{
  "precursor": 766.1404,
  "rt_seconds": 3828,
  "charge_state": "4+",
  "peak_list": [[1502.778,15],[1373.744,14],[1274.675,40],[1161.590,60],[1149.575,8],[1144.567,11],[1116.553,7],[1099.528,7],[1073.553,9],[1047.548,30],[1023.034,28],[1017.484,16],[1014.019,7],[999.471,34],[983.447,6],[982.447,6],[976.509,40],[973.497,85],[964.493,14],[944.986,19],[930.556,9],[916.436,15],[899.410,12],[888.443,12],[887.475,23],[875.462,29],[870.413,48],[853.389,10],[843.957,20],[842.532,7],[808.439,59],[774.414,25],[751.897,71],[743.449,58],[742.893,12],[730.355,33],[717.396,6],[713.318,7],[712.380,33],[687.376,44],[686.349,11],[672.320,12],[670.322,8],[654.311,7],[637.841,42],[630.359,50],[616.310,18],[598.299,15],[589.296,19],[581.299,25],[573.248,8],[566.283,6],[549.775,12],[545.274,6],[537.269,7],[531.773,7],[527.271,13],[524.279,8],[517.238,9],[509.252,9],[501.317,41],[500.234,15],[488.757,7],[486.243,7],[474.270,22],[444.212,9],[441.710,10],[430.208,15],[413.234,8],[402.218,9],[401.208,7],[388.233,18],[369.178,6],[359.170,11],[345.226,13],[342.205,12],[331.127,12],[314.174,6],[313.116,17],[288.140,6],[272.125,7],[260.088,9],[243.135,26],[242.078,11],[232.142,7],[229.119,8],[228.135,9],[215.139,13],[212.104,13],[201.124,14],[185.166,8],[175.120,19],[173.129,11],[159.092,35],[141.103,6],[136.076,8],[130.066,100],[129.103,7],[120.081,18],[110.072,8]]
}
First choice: APNFSVNWTVGDSAIEVINATTGKDELGR
Confidence: confident
Modified residues: none | Cleavages seen: 25 of 28 | Source protein: Double-stranded RNA-specific editase 1 (ADARB1, P78563) | Position in protein: 635-663 | Protein's organism: Homo sapiens | Precursor neutral mass: 3060.532 Da | Order not shown by the fragments: A1-F4
Fragment assignments: 973.497 (y19++), 751.897 (y14++), 1161.590 (y11), 808.439 (y15++), 687.376 (y13++), 637.841 (y12++), 1274.675 (y12), 976.509 (y9), 159.092 (immonium W), 999.471 (b9-H2O), 730.355 (b7), 1047.548 (y10), 875.462 (y8), 1023.034 (y20++), 243.135 (int(IE)), 581.299 (y11++), 774.414 (y7), 887.475 (y17++), 474.270 (y4), 843.957 (y16++), 589.296 (y5), 944.986 (y18++), 175.120 (y1), 616.310 (b6), 120.081 (immonium F), 1017.484 (b9), 598.299 (b6-H2O), 430.208 (b4), 916.436 (b8), 1502.778 (y14), 964.493 (y19-H2O++), 1373.744 (y13), 201.124 (int(TV)), 215.139 (int(IE-CO)), 212.104 (int(PN)), 345.226 (y3), 342.205 (int(IEV)), 888.443 (a8), 742.893 (y14-H2O++), 331.127 (int(GDSA)), 899.410 (b8-NH3), 359.170 (int(PNF)), 173.129 (int(TV-CO)), 242.078 (int(GDS-H2O)), 1144.567 (y11-NH3), 1073.553 (y21++), 260.088 (int(GDS)), 517.238 (b5), 402.218 (a4), 228.135 (int(IN)), 229.119 (int(EV)), 524.279 (y10++), 272.125 (int(VGD)), 232.142 (y2), 1099.528 (b10-NH3), 1116.553 (b10), 488.757 (y9++), 1014.019 (y20-H2O++), 717.396 (y6), 314.174 (int(AIE)), 141.103 (a2), 545.274 (int(PNFSV))

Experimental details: The sample under study is from Homo sapiens. Enzymatic digestion was performed using trypsin. Acquired with HCD fragmentation.